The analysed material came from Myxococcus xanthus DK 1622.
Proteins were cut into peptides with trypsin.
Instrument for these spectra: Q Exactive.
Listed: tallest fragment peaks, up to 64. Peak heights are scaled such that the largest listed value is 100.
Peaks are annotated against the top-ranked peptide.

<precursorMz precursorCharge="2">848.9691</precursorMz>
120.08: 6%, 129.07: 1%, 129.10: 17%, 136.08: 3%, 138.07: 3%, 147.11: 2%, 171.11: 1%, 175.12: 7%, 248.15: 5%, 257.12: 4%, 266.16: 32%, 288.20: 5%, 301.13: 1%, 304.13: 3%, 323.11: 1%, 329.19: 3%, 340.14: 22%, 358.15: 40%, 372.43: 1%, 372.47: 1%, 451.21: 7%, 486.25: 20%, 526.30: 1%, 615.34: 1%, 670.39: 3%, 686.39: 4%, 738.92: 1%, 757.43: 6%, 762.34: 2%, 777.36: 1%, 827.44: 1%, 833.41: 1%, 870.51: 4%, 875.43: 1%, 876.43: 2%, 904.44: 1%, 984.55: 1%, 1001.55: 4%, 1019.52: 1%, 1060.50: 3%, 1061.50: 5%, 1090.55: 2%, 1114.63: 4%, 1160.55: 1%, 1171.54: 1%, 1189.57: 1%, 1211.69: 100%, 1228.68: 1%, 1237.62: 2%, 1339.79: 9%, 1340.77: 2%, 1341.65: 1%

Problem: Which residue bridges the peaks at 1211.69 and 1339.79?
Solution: Difference 128.10, in line with lysine (K) (residue mass 128.09).

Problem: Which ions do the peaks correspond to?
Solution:
y12	1211.69
b3	358.15
int HK	266.16
b3-H2O	340.14
b4	486.25
y13	1339.79
y1	175.12
y8	757.43
y2	288.20
y9	870.51
y10	1001.55
y11	1114.63
y7	686.39
y13++	670.39
Imm-Y	136.08
int YH	301.13
y14++	738.92
int PIMIA	526.30
int AG	129.07
int GL	171.11

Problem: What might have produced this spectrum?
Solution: GYHKPIMIAGGLGNIR 99%
Likely co-fragmented peptide: SSFANQGQIC(+57.02)LC(+57.02)GPR [z=2] - y3 329.19, y6 762.34, y7 875.43, y9 1060.50